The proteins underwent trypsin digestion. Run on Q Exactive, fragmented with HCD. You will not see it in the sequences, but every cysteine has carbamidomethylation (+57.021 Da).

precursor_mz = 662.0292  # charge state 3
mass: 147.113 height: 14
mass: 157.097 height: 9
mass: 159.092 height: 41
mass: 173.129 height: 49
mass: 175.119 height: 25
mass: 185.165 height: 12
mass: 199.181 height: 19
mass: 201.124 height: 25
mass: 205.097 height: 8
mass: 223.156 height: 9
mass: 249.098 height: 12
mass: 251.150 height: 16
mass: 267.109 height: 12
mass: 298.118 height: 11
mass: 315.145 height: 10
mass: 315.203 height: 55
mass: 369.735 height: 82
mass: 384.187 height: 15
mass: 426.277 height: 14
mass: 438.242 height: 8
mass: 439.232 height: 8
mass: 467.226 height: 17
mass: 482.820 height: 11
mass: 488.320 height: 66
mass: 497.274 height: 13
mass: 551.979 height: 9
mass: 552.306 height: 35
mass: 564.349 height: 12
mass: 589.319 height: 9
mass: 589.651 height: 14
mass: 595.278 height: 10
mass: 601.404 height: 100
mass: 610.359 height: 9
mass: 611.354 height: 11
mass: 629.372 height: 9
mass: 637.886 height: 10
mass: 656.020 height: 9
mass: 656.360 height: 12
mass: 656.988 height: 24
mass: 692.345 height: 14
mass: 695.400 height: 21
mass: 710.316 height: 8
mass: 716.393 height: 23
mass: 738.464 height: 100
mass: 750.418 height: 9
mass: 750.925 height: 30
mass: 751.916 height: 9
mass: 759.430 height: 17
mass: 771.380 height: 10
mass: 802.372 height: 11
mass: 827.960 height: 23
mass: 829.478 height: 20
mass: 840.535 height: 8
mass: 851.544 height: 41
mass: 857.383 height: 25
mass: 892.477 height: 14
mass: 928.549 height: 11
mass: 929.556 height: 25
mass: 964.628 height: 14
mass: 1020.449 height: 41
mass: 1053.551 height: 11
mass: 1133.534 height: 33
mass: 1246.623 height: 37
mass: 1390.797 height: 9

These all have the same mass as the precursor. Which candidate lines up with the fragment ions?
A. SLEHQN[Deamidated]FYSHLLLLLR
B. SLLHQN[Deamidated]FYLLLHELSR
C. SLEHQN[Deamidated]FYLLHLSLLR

(C)
In terms of matched b and y ions, the counts are 15 for A, 3 for B and 23 for C.

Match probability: 0.98
Interpreted peaks:
m/z 738.464: y6
m/z 601.404: y5
m/z 369.735: y6^2
m/z 488.320: y4
m/z 173.129: a2
m/z 1020.449: b8
m/z 851.544: y7
m/z 1246.623: b10
m/z 552.306: y13^3
m/z 1133.534: b9
m/z 175.119: y1
m/z 857.383: b7
m/z 201.124: b2
m/z 827.960: y13^2
m/z 695.400: y11^2
m/z 759.430: y12^2
m/z 467.226: b4
m/z 251.150: internal-LH
m/z 964.628: y8
m/z 426.277: y7^2
m/z 692.345: b11^2
m/z 892.477: y14^2
m/z 564.349: y9^2
m/z 656.360: precursor-H2O^3 iso1
m/z 249.098: internal-EH-H2O
m/z 267.109: internal-EH
m/z 482.820: y8^2
m/z 637.886: y10^2
m/z 223.156: internal-LH-CO
m/z 656.020: precursor-H2O^3
m/z 629.372: y10-NH3^2
m/z 750.418: y12-H2O^2
m/z 439.232: a4
m/z 710.316: b6